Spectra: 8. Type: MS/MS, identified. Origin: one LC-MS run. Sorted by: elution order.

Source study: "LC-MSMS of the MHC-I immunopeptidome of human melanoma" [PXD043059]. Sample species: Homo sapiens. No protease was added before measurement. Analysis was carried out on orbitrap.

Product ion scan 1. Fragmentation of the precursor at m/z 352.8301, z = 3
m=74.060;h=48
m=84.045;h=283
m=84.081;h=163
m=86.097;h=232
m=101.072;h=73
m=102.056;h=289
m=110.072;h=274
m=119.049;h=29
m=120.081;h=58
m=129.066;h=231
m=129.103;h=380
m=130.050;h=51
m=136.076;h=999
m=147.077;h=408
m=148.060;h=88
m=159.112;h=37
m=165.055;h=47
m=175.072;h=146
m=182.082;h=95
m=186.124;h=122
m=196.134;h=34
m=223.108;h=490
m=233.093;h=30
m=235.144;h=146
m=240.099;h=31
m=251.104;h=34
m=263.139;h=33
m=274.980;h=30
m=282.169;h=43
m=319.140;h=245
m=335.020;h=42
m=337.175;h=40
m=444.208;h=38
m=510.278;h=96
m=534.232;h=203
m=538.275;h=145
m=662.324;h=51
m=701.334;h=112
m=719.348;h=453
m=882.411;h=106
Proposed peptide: SSYGKSQHY
Reliability: 99%
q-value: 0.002
From protein: Monocarboxylate transporter 1 (SLC16A1, P53985)
Protein positions: 285-293
Observed mass: 1055.468 Da
Peaks accounted for:
mz,ion
182.082,y1 +Y
319.140,y2 +H
534.232,y4 +SQ
662.324,y5 +K
719.348,y6 +G
882.411,y7 +Y
175.072,b2 +SS
701.334,y6-H2O
147.077,a2
186.124,internal-GK
223.108,internal-SY-CO
233.093,internal-SY-H2O
251.104,internal-SY
84.045,imm(Q-NH3)
84.081,imm(K-NH3)
101.072,imm(Q)
110.072,imm(H)
136.076,imm(Y)

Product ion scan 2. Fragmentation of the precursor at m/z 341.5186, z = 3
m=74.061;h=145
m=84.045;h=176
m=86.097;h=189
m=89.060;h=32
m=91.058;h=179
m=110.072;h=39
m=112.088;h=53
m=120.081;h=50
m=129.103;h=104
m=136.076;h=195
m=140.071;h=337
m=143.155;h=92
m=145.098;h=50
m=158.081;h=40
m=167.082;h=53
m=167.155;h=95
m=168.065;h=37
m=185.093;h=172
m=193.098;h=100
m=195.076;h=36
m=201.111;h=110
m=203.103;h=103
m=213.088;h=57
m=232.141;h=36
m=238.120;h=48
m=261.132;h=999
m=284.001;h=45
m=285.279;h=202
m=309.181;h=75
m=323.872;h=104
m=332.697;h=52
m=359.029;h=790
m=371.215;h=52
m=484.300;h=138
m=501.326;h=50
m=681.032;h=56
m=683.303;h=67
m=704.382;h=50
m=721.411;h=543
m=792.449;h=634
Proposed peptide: ETAGYLRGR
Reliability: 99%
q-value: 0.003
From protein: DNA repair-scaffolding protein (SPIDR, Q14159)
Protein positions: 347-355
Observed mass: 1021.534 Da
Peaks accounted for:
mz,ion
232.141,y2 +GR
501.326,y4 +LR
332.697,y5++ +Y
721.411,y6 +G
792.449,y7 +A
371.215,y3-NH3
484.300,y4-NH3
704.382,y6-NH3
213.088,b2-H2O
203.103,a2
74.061,imm(T)
84.045,imm(E-H2O)
86.097,imm(L/I)
112.088,imm(R-NH3)
136.076,imm(Y)

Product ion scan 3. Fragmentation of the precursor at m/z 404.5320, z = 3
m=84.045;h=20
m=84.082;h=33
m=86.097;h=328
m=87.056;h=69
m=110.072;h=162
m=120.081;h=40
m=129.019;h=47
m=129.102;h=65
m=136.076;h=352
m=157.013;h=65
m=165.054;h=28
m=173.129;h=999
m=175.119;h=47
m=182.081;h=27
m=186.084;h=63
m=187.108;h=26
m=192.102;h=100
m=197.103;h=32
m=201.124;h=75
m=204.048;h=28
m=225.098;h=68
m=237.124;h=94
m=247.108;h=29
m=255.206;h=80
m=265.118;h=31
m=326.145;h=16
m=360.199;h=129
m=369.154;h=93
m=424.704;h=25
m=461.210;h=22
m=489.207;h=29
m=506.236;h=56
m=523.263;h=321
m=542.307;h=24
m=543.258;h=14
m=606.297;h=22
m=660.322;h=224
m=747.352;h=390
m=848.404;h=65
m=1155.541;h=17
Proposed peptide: SIYTSHYANR
Reliability: 99%
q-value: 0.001
From protein: Epithelial membrane protein 1 (EMP1, P54849)
Protein positions: 114-123
Observed mass: 1210.574 Da
Peaks accounted for:
mz,ion
175.119,y1 +R
360.199,y3 +AN
523.263,y4 +Y
660.322,y5 +H
747.352,y6 +S
848.404,y7 +T
424.704,y7++
506.236,y8++ +Y
201.124,b2 +SI
173.129,a2
606.297,precursor++
197.103,internal-SH-CO
225.098,internal-SH
237.124,internal-YT-CO
247.108,internal-YT-H2O
265.118,internal-YT
326.145,internal-TSH
489.207,internal-YTSH
86.097,imm(L/I)
87.056,imm(N)
110.072,imm(H)
136.076,imm(Y)

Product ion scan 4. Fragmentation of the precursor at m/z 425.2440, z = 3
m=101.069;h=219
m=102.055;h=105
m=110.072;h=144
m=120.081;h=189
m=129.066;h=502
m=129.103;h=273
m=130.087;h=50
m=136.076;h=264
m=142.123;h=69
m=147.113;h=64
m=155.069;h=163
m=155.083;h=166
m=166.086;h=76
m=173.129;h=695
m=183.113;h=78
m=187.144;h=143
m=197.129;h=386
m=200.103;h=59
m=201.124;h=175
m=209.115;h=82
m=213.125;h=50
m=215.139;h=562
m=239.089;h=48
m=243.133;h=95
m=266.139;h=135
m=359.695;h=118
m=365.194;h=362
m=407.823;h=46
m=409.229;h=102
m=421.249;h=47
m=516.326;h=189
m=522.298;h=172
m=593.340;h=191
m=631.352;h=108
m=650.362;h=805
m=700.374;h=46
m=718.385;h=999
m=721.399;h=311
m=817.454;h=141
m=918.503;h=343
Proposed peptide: EIITVSDGRGVK
Reliability: 99%
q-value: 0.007
From protein: Vacuolar protein-sorting-associated protein 25 (VPS25, Q9BRG1)
Protein positions: 163-174
Observed mass: 1272.710 Da
Peaks accounted for:
mz,ion
147.113,y1 +K
516.326,y5
631.352,y6 +D
718.385,y7 +S
359.695,y7++
817.454,y8 +V
409.229,y8++
918.503,y9 +T
243.133,b2 +EI
129.103,y1-H2O
130.087,y1-NH3
700.374,y7-H2O
102.055,a1
215.139,a2

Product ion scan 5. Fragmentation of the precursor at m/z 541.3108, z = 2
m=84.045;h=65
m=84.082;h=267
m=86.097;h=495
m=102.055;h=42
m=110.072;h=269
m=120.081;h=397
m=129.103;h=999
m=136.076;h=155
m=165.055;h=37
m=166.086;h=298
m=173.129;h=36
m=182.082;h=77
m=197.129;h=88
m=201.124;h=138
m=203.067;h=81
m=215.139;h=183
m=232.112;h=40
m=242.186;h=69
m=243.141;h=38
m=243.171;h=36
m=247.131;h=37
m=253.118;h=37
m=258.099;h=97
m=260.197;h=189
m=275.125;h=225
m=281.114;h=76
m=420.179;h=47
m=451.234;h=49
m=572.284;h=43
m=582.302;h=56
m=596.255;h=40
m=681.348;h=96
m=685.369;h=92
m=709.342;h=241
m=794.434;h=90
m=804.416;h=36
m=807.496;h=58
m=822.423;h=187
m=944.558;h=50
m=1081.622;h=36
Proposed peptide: HHYTGLLKL
Reliability: 99%
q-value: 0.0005
From protein: Huntingtin (HTT, P42858)
Protein positions: 895-903
Observed mass: 1080.607 Da
Peaks accounted for:
mz,ion
260.197,y2 +KL
807.496,y7
944.558,y8 +H
275.125,b2 +HH
596.255,b5 +YTG
709.342,b6 +L
822.423,b7 +L
242.186,y2-H2O
243.171,y2-NH3
420.179,b3-H2O
804.416,b7-H2O
247.131,a2
681.348,a6
794.434,a7
1081.622,precursor
84.082,imm(K-NH3)
86.097,imm(L/I)
110.072,imm(H)
136.076,imm(Y)

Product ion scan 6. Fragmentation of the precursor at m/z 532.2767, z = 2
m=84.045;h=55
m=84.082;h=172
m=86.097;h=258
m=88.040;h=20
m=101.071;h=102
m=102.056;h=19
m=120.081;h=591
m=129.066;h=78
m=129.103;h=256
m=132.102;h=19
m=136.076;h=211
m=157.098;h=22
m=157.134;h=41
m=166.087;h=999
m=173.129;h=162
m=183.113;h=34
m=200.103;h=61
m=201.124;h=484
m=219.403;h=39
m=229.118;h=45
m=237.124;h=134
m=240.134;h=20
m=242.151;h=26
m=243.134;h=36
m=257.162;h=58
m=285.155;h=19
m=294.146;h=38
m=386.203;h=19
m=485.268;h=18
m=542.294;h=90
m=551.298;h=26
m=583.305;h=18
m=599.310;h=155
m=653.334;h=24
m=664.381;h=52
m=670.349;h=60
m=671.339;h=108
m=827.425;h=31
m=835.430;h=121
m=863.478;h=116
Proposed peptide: DIKQEGVGAF
Reliability: 98%
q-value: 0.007
From protein: ETS translocation variant 4 (ETV4, P43268)
Protein positions: 320-329
Observed mass: 1062.539 Da
Peaks accounted for:
mz,ion
166.087,y1 +F
237.124,y2 +A
294.146,y3 +G
835.430,y8
229.118,b2 +DI
485.268,b4 +KQ
671.339,b6 +EG
827.425,b8 +VG
653.334,b6-H2O
88.040,a1
201.124,a2
129.066,internal-GA
129.103,internal-GV-CO
157.098,internal-GV
257.162,internal-KQ
285.155,internal-GVGA
386.203,internal-KQE
84.045,imm(E-H2O)
84.082,imm(K-NH3)
86.097,imm(L/I)
101.071,imm(Q)
102.056,imm(E)
120.081,imm(F)

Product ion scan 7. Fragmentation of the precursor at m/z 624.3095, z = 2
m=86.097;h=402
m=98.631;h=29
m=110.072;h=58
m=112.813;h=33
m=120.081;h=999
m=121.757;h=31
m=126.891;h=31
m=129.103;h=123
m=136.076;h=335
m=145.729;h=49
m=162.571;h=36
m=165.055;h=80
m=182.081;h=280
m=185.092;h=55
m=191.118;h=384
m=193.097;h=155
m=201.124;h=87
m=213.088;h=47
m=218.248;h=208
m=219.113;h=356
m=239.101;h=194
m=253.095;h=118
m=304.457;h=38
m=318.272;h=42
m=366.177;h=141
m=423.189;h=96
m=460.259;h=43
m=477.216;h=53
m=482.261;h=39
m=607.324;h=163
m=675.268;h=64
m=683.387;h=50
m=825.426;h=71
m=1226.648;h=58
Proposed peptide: FALQLHDPSGY
Reliability: 99%
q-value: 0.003
From protein: Melanocyte protein PMEL (PMEL, P40967)
Protein positions: 240-250
Observed mass: 1246.604 Da
Peaks accounted for:
mz,ion
182.081,y1 +Y
239.101,y2 +G
423.189,y4 +PS
675.268,y6 +HD
219.113,b2 +FA
460.259,b4 +LQ
825.426,b7 +LHD
191.118,a2
185.092,internal-PS
213.088,internal-DP
253.095,internal-HD
366.177,internal-LHD
86.097,imm(L/I)
110.072,imm(H)
120.081,imm(F)
136.076,imm(Y)

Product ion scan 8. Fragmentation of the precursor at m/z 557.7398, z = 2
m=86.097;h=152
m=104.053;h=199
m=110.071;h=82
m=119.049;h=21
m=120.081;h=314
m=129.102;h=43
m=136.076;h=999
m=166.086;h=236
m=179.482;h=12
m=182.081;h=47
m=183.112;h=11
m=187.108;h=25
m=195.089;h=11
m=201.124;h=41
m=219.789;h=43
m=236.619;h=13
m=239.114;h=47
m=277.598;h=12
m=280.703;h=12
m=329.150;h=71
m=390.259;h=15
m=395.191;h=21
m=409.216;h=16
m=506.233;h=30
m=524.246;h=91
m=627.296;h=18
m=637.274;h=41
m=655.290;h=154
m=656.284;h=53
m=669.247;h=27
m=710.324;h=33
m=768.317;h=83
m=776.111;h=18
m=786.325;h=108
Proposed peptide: HTVADMMYF
Reliability: 99%
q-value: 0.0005
From protein: Very-long-chain (3R)-3-hydroxyacyl-CoA dehydratase 3 (HACD3, Q9P035)
Protein positions: 185-193
Observed mass: 1113.465 Da
Peaks accounted for:
mz,ion
166.086,y1 +F
329.150,y2 +Y
239.114,b2 +HT
409.216,b4 +VA
524.246,b5 +D
655.290,b6 +M
786.325,b7 +M
506.233,b5-H2O
637.274,b6-H2O
768.317,b7-H2O
627.296,a6
183.112,internal-TV-H2O
201.124,internal-TV
104.053,imm(M)
110.071,imm(H)
120.081,imm(F)
136.076,imm(Y)